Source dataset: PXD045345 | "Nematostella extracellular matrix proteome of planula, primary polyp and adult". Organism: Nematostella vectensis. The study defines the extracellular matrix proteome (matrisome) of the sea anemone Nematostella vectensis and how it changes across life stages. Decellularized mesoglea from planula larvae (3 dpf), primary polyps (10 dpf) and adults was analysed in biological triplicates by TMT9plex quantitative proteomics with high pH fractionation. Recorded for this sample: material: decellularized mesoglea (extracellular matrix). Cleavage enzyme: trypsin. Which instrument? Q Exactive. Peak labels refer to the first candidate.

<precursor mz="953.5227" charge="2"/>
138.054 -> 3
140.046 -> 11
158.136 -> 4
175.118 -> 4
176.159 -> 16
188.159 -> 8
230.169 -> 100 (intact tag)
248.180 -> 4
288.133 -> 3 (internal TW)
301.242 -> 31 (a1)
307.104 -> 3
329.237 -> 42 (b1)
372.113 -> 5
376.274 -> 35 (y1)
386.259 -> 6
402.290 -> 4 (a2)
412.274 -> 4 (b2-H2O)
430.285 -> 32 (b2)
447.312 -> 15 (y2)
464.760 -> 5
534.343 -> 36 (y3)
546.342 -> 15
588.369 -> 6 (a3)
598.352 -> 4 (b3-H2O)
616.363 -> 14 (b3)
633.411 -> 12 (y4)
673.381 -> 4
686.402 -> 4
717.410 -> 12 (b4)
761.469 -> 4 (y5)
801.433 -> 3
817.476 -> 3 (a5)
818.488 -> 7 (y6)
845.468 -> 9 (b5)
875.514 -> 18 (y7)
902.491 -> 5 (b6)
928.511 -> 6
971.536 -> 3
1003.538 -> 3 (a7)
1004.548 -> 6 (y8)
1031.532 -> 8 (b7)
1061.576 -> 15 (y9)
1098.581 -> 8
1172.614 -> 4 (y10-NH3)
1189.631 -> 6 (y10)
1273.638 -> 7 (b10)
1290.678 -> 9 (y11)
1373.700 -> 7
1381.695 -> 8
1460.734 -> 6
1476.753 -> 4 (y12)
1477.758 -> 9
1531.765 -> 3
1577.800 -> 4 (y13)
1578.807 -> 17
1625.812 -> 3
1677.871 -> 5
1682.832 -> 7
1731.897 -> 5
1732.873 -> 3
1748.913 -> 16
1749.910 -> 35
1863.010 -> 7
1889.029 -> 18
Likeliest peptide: (tmt)-VTWTQGEGGQVSAK(tmt)
Confidence: 99%
Mods: a TMT 6/10/11-plex tag on the N-terminus and a TMT 6/10/11-plex tag on K14
Elemental formula: C78[13C]8H138N20[15N]2O26
Theoretical neutral mass: 1905.0362 Da
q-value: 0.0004
Measured neutral mass: 1905.031 Da
Order not shown by the fragments: none